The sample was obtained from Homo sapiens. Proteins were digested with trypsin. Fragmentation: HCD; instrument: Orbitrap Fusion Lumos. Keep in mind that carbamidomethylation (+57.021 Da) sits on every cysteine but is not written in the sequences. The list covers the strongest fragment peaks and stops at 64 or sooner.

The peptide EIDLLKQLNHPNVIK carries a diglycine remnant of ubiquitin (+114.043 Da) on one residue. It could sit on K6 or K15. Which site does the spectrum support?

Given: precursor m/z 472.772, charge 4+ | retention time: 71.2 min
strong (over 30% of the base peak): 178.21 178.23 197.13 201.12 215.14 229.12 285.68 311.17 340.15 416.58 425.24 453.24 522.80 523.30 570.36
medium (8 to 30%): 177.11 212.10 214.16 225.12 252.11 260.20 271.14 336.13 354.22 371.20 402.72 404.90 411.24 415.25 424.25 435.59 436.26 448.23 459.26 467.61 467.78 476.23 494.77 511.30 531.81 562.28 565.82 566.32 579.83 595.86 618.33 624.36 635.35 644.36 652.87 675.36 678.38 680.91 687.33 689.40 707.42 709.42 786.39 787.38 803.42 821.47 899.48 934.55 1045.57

The position is K6, as in EIDLLK[+114.0429]QLNHPNVIK. A fit to y5²⁺ at 285.68, y8²⁺ at 467.78 and y5 at 570.36 is obtained with K6 and not with K15.

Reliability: 99%
Assigned peaks:
- 201.12: int(ID-CO)
- 212.10: int(PN)
- 215.14: a2
- 225.12: b2-H2O
- 229.12: int(ID)
- 252.11: int(NH)
- 260.20: y2
- 285.68: y5²⁺
- 311.17: int(PNV)
- 340.15: b3-H2O
- 354.22: y6²⁺
- 402.72: y7-NH3²⁺
- 411.24: y7²⁺
- 435.59: y10³⁺
- 448.23: int(HPNV)
- 453.24: b4-H2O
- 459.26: y8-NH3²⁺
- 467.78: y8²⁺
- 523.30: y9-NH3²⁺
- 531.81: y9²⁺
- 566.32: b5-H2O
- 570.36: y5
- 644.36: y10-NH3²⁺
- 652.87: y10²⁺
- 707.42: y6
- 709.42: y11²⁺
- 821.47: y7
- 934.55: y8
- 1045.57: y9-NH3